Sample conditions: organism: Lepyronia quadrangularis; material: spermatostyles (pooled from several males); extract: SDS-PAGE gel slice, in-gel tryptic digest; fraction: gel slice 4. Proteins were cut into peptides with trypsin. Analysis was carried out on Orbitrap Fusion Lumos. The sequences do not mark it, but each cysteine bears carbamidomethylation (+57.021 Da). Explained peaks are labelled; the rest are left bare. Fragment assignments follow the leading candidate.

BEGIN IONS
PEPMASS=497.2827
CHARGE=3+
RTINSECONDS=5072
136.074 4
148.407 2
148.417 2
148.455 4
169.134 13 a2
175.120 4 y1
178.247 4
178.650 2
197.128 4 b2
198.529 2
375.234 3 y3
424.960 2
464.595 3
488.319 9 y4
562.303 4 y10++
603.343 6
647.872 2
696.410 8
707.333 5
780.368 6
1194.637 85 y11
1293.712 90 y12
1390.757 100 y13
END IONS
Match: VPVANVSVVDLTVR with a sodium ion in place of a proton (+21.982 Da); the site is not settled [90%]
From protein: Glyceraldehyde-3-phosphate dehydrogenase (g.5344, A0A1B6ERY9) | Precursor neutral mass: 1488.826 Da